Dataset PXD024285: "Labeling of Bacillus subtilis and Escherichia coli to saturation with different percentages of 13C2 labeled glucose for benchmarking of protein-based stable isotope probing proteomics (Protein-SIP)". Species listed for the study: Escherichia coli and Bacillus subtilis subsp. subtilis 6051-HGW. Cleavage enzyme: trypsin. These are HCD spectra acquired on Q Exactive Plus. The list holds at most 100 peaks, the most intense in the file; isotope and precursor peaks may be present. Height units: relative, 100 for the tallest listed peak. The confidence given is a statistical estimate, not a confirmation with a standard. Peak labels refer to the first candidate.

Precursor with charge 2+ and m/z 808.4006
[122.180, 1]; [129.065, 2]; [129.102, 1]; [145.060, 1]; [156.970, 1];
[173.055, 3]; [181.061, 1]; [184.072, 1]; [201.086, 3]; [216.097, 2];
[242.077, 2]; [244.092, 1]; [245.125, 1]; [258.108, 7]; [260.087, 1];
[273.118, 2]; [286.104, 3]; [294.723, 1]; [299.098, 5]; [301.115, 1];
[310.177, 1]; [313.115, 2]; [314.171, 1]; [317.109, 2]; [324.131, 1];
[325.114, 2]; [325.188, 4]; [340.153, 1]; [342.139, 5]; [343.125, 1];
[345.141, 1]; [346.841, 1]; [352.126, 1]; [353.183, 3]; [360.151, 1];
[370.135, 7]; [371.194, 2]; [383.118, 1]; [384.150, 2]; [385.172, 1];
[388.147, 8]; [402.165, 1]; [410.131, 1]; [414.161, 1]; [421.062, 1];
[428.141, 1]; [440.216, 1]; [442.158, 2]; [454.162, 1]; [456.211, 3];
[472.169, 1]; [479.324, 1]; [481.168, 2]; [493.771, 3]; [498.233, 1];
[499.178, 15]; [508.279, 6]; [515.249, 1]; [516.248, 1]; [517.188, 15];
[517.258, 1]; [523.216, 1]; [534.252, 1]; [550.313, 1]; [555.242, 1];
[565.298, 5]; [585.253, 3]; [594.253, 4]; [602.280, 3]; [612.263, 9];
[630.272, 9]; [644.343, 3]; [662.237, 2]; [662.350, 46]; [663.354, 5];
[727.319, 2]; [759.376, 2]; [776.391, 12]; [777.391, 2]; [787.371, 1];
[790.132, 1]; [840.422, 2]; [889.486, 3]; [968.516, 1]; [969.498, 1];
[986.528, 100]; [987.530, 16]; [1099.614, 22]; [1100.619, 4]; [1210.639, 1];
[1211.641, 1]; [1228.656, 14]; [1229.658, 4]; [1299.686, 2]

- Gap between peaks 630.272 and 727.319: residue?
  The gap amounts to 97.047; the matching residue is proline (P) at residue mass 97.053.

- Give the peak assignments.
  310.18 = y2; 508.28 = y4; 565.30 = y5; 662.35 = y6; 776.39 = y7; 889.49 = y8; 986.53 = y9; 493.77 = y9^2; 1099.61 = y10; 550.31 = y10^2; 1228.66 = y11; 1299.69 = y12; 173.06 = b2; 260.09 = b3; 317.11 = b4; 388.15 = b5; 517.19 = b6; 630.27 = b7; 727.32 = b8; 840.42 = b9; 129.10 = y1-H2O; 644.34 = y6-H2O; 759.38 = y7-NH3; 968.52 = y9-H2O; 969.50 = y9-NH3; 1210.64 = y11-H2O; 242.08 = b3-H2O; 299.10 = b4-H2O; 370.14 = b5-H2O; 499.18 = b6-H2O; 612.26 = b7-H2O; 145.06 = a2; 360.15 = a5; 602.28 = a7; 129.07 = GA internal; 201.09 = AE internal; 216.10 = SGA internal; 258.11 = GAE internal; 273.12 = GSGA internal; 314.17 = AEL internal; 325.19 = PIN internal; 345.14 = SGAE internal; 353.18 = PGPT internal; 371.19 = GAEL internal; 516.25 = PGPTY internal; 663.35 = y6 isotope; 777.39 = y7 isotope; 987.53 = y9 isotope; 1100.62 = y10 isotope; 1211.64 = y11-H2O isotope; 1229.66 = y11 isotope

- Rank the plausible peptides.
  DGSGAELPINPGPTYK, 0.99

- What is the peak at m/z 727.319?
  The m/z 727.319 peak is b8, meaning the first 8 residues (DGSGAELP), charge 1+.

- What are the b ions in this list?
  b2, b3, b4, b5, b6, b7, b8 and b9.

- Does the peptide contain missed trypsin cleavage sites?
  It has none.

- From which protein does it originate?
  tRNA nuclease WapA (wapA, Q07833, Bacillus subtilis), residues 698 to 713.